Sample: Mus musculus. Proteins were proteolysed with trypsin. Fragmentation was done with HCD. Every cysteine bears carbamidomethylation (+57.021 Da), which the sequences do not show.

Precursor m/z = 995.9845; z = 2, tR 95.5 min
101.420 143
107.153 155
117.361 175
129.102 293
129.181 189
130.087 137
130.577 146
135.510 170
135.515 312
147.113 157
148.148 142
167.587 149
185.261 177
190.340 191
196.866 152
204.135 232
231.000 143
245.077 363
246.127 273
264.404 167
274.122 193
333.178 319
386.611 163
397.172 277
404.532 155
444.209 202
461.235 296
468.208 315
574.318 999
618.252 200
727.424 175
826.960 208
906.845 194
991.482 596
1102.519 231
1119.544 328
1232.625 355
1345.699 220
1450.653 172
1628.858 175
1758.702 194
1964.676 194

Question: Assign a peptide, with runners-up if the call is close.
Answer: EDLGACLLQSACVLQEGK (prob. 99%)

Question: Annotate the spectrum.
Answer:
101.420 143 n/a
107.153 155 n/a
117.361 175 n/a
129.102 293 y1-H2O
129.181 189 n/a
130.087 137 y1-NH3
130.577 146 n/a
135.510 170 n/a
135.515 312 n/a
147.113 157 y1
148.148 142 n/a
167.587 149 n/a
185.261 177 n/a
190.340 191 n/a
196.866 152 n/a
204.135 232 y2
231.000 143 n/a
245.077 363 b2
246.127 273 internal CL-CO
264.404 167 n/a
274.122 193 internal CL
333.178 319 y3
386.611 163 n/a
397.172 277 b4-H2O
404.532 155 n/a
444.209 202 y4-NH3
461.235 296 y4
468.208 315 b5-H2O
574.318 999 y5
618.252 200 n/a
727.424 175 n/a
826.960 208 n/a
906.845 194 n/a
991.482 596 y9
1102.519 231 y10-NH3
1119.544 328 y10
1232.625 355 y11
1345.699 220 y12
1450.653 172 n/a
1628.858 175 n/a
1758.702 194 n/a
1964.676 194 n/a